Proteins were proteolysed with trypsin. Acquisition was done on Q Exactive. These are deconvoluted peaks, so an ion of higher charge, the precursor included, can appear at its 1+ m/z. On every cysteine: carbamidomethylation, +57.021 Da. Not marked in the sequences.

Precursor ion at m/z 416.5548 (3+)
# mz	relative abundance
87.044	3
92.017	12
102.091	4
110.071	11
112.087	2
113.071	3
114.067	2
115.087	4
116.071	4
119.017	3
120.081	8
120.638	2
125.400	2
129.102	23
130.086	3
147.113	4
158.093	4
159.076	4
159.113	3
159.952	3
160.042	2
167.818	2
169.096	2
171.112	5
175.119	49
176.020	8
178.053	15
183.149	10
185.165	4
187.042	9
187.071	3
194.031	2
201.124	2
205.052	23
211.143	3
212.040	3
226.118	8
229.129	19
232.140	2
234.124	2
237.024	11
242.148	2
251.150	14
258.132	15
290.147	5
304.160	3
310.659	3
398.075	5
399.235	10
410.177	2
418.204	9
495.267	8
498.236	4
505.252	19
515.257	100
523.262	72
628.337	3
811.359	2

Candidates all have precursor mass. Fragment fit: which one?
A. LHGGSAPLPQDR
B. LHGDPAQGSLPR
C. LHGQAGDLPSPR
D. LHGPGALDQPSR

Result: A, LHGGSAPLPQDR. Looking at matched b and y ions, we get 9 for A, 2 for B, 2 for C and 2 for D.

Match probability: 99%
Assigned peaks: H immonium = 110.07; R-NH3 immonium = 112.09; y1-NH3+ = 158.09; internal-SA = 159.08; internal-AP = 169.10; y1+ = 175.12; internal-PL-CO = 183.15; internal-PL = 211.14; internal-PQ = 226.12; b2+ = 251.15; y4++ = 258.13; y2+ = 290.15; b7++ = 310.66; y3+ = 418.20; a6+ = 495.27; b6-H2O+ = 505.25; y4+ = 515.26; b6+ = 523.26; y5+ = 628.34